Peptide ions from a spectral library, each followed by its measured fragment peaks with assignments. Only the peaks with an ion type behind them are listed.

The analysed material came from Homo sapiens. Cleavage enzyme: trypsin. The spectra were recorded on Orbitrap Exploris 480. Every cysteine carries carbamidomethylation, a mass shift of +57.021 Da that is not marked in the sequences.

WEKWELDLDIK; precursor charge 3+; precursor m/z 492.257
102.055 ... 14 [immonium E]
129.102 ... 100 [y1-H2O]
130.085 ... 24 [y1-NH3]
147.113 ... 68 [y1]
159.091 ... 83 [immonium W]
201.123 ... 22 [internal-LD-CO]
229.119 ... 18 [internal-LD]
242.187 ... 7 [y2-H2O]
260.196 ... 72 [y2]
288.133 ... 4 [a2]
316.129 ... 12 [b2]
344.144 ... 18 [internal-DLD]
375.225 ... 7 [y3]
427.198 ... 14 [b3-NH3]
444.222 ... 6 [b3]
457.232 ... 10 [internal-LDLD]
488.308 ... 15 [y4]
603.334 ... 29 [y5]
613.272 ... 10 [b4-NH3]
716.419 ... 22 [y6]
759.346 ... 6 [b5]
845.462 ... 18 [y7]
1031.541 ... 16 [y8]
Reliability: 0.99

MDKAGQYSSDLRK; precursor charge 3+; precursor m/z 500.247
101.071 ... 16 [immonium Q]
104.053 ... 87 [immonium M]
129.066 ... 9 [internal-AG]
129.102 ... 100 [y1-H2O]
129.114 ... 6 [immonium R]
130.086 ... 15 [y1-NH3]
136.076 ... 94 [immonium Y]
147.113 ... 19 [y1]
219.080 ... 7 [a2]
244.130 ... 12 [internal-DK]
247.076 ... 6 [b2]
257.126 ... 12 [internal-AGQ]
266.166 ... 5 [y4++]
307.634 ... 6 [b6-NH3++]
309.683 ... 10 [y5++]
353.200 ... 11 [y6++]
375.169 ... 9 [b3]
416.298 ... 70 [y3]
434.729 ... 10 [y7++]
446.207 ... 7 [b4]
527.265 ... 6 [y9++]
531.325 ... 14 [y4]
562.790 ... 12 [y10++]
614.262 ... 7 [b6-NH3]
618.361 ... 48 [y5]
626.834 ... 16 [y11++]
627.333 ... 17 [y11++ isotope]
631.280 ... 15 [b6]
675.338 ... 6 [y12-H2O++]
675.837 ... 8 [y12-NH3++]
684.345 ... 27 [y12++]
705.387 ... 67 [y6]
850.432 ... 5 [y7-H2O]
868.454 ... 31 [y7]
1053.529 ... 19 [y9]
1124.556 ... 20 [y10]
Reliability: 0.99

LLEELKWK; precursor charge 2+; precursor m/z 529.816
102.055 ... 5 [immonium E]
129.102 ... 50 [y1-H2O]
130.086 ... 8 [y1-NH3]
147.113 ... 12 [y1]
159.092 ... 6 [immonium W]
199.180 ... 100 [a2]
215.139 ... 9 [internal-LE-CO]
227.175 ... 30 [b2]
241.082 ... 2 [internal-EE-H2O]
242.186 ... 14 [internal-LK]
243.134 ... 8 [internal-LE]
259.092 ... 13 [internal-EE]
315.181 ... 4 [y2-H2O]
316.167 ... 2 [y2-NH3]
333.192 ... 24 [y2]
354.168 ... 3 [internal-LEE-H2O]
356.219 ... 3 [b3]
371.229 ... 3 [internal-ELK]
372.176 ... 16 [internal-LEE]
407.727 ... 10 [y6-H2O++]
416.734 ... 2 [y6++]
443.275 ... 2 [y3-H2O]
461.286 ... 13 [y3]
473.273 ... 16 [y7++]
485.261 ... 8 [b4]
500.271 ... 4 [internal-EELK]
557.310 ... 3 [internal-ELKW]
574.371 ... 12 [y4]
685.402 ... 3 [y5-H2O]
703.413 ... 23 [y5]
814.445 ... 15 [y6-H2O]
832.456 ... 79 [y6]
945.540 ... 28 [y7]
Reliability: 0.99

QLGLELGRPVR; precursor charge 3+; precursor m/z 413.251
101.071 ... 6 [a1]
102.055 ... 8 [immonium E]
112.087 ... 2 [immonium R-NH3]
143.118 ... 17 [internal-LG-CO]
158.092 ... 1 [y1-NH3]
169.133 ... 3 [internal-PV-CO]
171.113 ... 9 [internal-LG]
175.119 ... 15 [y1]
197.128 ... 33 [internal-PV]
214.155 ... 11 [a2]
215.139 ... 3 [internal-LE-CO]
224.139 ... 5 [b2-H2O]
225.122 ... 7 [b2-NH3]
242.151 ... 1 [b2]
243.133 ... 2 [internal-LE]
281.161 ... 1 [b3-H2O]
292.684 ... 7 [y5++]
300.155 ... 4 [internal-GLE]
327.211 ... 1 [internal-LGR]
340.715 ... 1 [y6-NH3++]
349.227 ... 23 [y6++]
354.214 ... 1 [y3-NH3]
371.239 ... 9 [y3]
394.243 ... 2 [b4-H2O]
404.742 ... 8 [y7-H2O++]
407.246 ... 49 [prec-H2O+++]
425.248 ... 1 [b8-H2O++]
470.290 ... 8 [y8++]
489.794 ... 2 [y9-H2O++]
498.800 ... 100 [y9++]
510.312 ... 1 [y4-NH3]
523.283 ... 4 [b5-H2O]
555.342 ... 13 [y10++]
567.336 ... 11 [y5-NH3]
584.367 ... 1 [y5]
680.418 ... 6 [y6-NH3]
809.465 ... 5 [y7-NH3]
826.482 ... 1 [y7]
Reliability: 0.99

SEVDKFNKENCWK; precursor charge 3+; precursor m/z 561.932
102.055 ... 11 [immonium E]
120.081 ... 10 [immonium F]
129.102 ... 85 [y1-H2O]
130.086 ... 17 [y1-NH3]
147.113 ... 24 [y1]
159.091 ... 17 [immonium W]
189.087 ... 100 [a2]
217.081 ... 79 [b2]
244.129 ... 13 [internal-DK]
333.192 ... 12 [y2]
391.198 ... 5 [internal-DKF]
432.705 ... 4 [y6++]
490.265 ... 7 [internal-VDKF]
493.225 ... 11 [y3]
607.264 ... 19 [y4]
618.795 ... 9 [y9-NH3++]
627.307 ... 29 [y9++]
675.818 ... 4 [y10-H2O++]
684.821 ... 30 [y10++]
734.354 ... 40 [y11++]
736.308 ... 22 [y5]
790.370 ... 6 [y12-NH3++]
864.401 ... 13 [y6]
978.445 ... 18 [y7]
1108.496 ... 6 [y8-NH3]
1125.513 ... 24 [y8]
Reliability: 0.99